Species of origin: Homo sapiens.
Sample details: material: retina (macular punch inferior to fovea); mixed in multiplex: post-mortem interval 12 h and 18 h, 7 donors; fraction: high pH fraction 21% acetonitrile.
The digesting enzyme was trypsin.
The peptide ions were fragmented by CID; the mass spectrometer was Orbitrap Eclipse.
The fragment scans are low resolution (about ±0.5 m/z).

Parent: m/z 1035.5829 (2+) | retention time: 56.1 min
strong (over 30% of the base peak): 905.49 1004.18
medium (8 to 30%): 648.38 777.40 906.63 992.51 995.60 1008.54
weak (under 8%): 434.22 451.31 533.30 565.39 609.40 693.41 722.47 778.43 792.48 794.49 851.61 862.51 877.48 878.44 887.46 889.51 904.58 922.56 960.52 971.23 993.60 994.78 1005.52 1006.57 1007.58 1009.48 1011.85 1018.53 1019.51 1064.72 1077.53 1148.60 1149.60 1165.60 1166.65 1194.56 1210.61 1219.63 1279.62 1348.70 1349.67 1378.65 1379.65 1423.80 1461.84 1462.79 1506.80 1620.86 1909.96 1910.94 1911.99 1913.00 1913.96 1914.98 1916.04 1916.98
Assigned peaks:
y1 451.31
y3 609.40
y4 722.47
y5 851.61
y6 922.56
y8 1064.72
b5 877.48
b7 1077.53
b8 1148.60
b9 1219.63
b10 1348.70
b11 1461.84
y1-NH3 434.22
y6-H2O 904.58
y6-NH3 905.49
b5 iso1 878.44
y6-NH3 iso1 906.63
b11 iso1 1462.79
Peptide call: (ac)-SEK(tmtpro)SVEAAAELSAK(tmtpro) (confidence 0.99)
Modified residues: acetylation on the N-terminus, a TMTpro tag on K3 and a TMTpro tag on K14
Precursor mass error: +0.5 ppm
Intensity explained: 36%
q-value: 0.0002
Source protein: Parathymosin (PTMS, P20962)
Protein positions: 2-15
Taxon: Homo sapiens
Neutral mass: 2069.151 Da
Order not fixed by the main ion series: S1-V5, S12-A13